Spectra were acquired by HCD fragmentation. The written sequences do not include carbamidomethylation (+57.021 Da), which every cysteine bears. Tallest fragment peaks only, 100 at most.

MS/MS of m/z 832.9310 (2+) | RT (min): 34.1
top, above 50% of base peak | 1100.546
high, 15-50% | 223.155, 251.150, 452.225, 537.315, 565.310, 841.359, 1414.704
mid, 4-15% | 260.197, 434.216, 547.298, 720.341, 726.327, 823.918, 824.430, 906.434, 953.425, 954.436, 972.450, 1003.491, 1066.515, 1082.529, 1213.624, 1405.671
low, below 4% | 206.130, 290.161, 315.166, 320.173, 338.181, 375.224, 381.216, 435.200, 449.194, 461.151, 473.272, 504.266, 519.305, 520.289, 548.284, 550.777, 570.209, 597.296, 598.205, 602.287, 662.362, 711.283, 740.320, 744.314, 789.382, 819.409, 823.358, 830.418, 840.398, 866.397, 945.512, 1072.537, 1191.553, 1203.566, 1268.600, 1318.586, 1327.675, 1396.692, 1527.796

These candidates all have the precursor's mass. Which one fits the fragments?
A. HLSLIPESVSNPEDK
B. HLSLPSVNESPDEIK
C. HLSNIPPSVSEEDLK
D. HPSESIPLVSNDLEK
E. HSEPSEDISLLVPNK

C, namely HLSNIPPSVSEEDLK. How many b and y ions match? 6 for A, 8 for B, 20 for C, 2 for D and 1 for E.

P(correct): 0.99
Matched peaks: 1100.55: y10; 251.15: b2; 565.31: b5; 223.16: a2; 1414.70: y13; 537.32: a5; 452.23: b4; 1003.49: y9; 260.20: y2; 720.34: y6; 1082.53: y10-H2O; 823.92: precursor-H2O^2+; 1405.67: b13; 1213.62: y11; 906.43: y8; 547.30: b5-H2O; 434.22: b4-H2O; 338.18: b3; 315.17: internal-LSN; 1327.68: y12; 1527.80: y14; 435.20: b4-NH3; 548.28: b5-NH3; 504.27: y4; 662.36: b6; 819.41: y7; 1396.69: y13-H2O; 550.78: y10^2+; 375.22: y3; 945.51: b9; 461.15: internal-SEED; 381.22: internal-PPSV; 320.17: b3-H2O